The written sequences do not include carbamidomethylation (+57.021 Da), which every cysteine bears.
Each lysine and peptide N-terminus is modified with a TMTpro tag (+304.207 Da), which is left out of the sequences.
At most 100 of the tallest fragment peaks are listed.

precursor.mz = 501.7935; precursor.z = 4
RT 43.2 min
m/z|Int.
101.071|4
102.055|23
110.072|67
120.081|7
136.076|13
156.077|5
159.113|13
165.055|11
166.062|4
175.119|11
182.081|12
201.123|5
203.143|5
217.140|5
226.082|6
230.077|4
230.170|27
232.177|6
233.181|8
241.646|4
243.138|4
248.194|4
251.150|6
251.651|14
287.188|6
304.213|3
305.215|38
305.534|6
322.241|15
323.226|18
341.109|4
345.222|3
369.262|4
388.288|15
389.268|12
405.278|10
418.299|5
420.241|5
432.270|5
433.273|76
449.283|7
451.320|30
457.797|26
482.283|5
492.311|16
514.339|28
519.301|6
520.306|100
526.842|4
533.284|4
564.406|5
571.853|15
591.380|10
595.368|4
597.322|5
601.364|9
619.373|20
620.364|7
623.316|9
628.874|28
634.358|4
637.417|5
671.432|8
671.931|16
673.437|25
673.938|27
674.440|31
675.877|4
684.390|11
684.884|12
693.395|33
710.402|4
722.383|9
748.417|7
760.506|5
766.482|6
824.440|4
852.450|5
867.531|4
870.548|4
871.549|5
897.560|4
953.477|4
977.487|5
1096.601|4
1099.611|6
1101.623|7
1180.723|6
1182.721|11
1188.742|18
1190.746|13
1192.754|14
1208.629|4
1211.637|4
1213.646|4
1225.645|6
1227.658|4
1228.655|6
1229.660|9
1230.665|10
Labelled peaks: y1 +K (451.32); y2(2+) +R (304.21); y2(3+) (203.14); y4(2+) +GL (389.27); y5(2+) +H (457.80); y5(3+) (305.53); y6(2+) +I (514.34); y7(2+) +D (571.85); y8(2+) +N (628.87); y9(2+) +E (693.40); b1 +Q (433.27); b2 +S (520.31); b3 +V (619.37); b4 +E (748.42); b6 +ND (977.49); y4-17 (760.51); y5-17 (897.56); y5-17(2+) (449.28); y8-17(2+) (620.36); y9-18(2+) (684.39); y9-17(2+) (684.88); b3-18 (601.36); a1 (405.28); a2 (492.31); a3 (591.38); int(ND) (230.08); int(IH) (251.15); imm(Q) (101.07); imm(E) (102.06); imm(H) (110.07); whole tag (305.22)
Proposed sequence: QSVENDIHGLRK (confidence 0.99)
Formula: C74[13C]14H148N22[15N]4O26 | Calculated mass: 2003.1409 Da | Mass error: +2.0 ppm | Bonds covered: 10 of 11 | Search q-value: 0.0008 | Protein match: Keratin, type I cytoskeletal 18 (KRT18, P05783) | Precursor neutral mass: 2003.145 Da

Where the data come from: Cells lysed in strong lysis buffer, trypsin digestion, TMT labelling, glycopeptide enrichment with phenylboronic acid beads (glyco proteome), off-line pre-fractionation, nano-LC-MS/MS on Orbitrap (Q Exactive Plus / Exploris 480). Conditions of this sample: organism: Homo sapiens; influenza A virus; strain: A549; material: cells; fraction: F14. Protease used: trypsin. Ions fragmented via HCD.